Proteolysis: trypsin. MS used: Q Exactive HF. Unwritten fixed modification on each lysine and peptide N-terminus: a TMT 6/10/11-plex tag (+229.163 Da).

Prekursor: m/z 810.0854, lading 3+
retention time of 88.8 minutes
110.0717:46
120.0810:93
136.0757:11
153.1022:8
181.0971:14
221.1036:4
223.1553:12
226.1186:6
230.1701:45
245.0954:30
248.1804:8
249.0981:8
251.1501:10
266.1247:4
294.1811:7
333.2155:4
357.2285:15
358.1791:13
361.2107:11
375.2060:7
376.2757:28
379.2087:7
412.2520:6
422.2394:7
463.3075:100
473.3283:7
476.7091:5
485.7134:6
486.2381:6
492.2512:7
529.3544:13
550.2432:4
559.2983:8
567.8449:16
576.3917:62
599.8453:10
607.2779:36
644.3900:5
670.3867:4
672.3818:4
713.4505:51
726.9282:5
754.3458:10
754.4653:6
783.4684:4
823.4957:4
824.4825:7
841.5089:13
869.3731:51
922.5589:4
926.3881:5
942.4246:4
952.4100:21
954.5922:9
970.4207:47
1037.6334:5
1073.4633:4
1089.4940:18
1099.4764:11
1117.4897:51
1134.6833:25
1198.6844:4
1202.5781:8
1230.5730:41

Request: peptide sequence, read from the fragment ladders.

Neutral mass 2427.234 Da (precursor m/z 810.0854, 3+).

For the y series, read from the C-terminus and start from water plus a proton (19.018):
y1 376.2757: +357.2579 = K(+229.16)
y2 463.3075: +87.0318 = S
y3 576.3917: +113.0842 = L/I
y4 713.4505: +137.0588 = H
y5 841.5089: +128.0584 = Q
y6 954.5922: +113.0833 = L/I
y8 1198.6844: +244.0922 = a mass that would fit M(+15.99) + P
The gap from the last y ion to the whole peptide (MH+) is 1229.56, which corresponds to a gap of unknown composition

The b-ion series, read from the N-terminus, with a start of 1.007 (one proton):
b1 361.2107: +360.2034 = M with the terminal +229.16
b2 492.2512: +131.0405 = M
b3 607.2779: +115.0267 = D
b4 754.3458: +147.0679 = F
b5 869.3731: +115.0273 = D
b6 970.4207: +101.0476 = T
b7 1117.4897: +147.0690 = F
b8 1230.5730: +113.0833 = L/I

That gives MMDFDTFL[244.0922]LQHLSK; these steps do not settle the rest. L is written for L/I.

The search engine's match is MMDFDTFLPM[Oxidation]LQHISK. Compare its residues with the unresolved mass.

244.0922 = PM[Oxidation] (calculated 244.088)
Peptide mass: 2427.241 Da (calculated).

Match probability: 0.99
Fragment matches:
mz,ion
110.0717,immonium H
120.0810,immonium F
223.1553,y(2)-H2O^2
230.1701,whole tag
245.0954,int(PM[Oxidation])
251.1501,int(HI)
266.1247,int(QH)
333.2155,a(1)
357.2285,y(4)^2
358.1791,int(LPM[Oxidation])
361.2107,b(1)
376.2757,y(1)
379.2087,int(LQH)
412.2520,y(5)-H2O^2
463.3075,y(2)
486.2381,int(PM[Oxidation]LQ)
492.2512,b(2)
567.8449,y(8)-CH4SO^2
576.3917,y(3)
599.8453,y(8)^2
607.2779,b(3)
713.4505,y(4)
754.3458,b(4)
823.4957,y(5)-H2O
824.4825,y(5)-NH3
841.5089,y(5)
869.3731,b(5)
942.4246,a(6)
952.4100,b(6)-H2O
954.5922,y(6)
970.4207,b(6)
1037.6334,y(7)-CH4SO
1089.4940,a(7)
1099.4764,b(7)-H2O
1117.4897,b(7)
1134.6833,y(8)-CH4SO
1198.6844,y(8)
1202.5781,a(8)
1230.5730,b(8)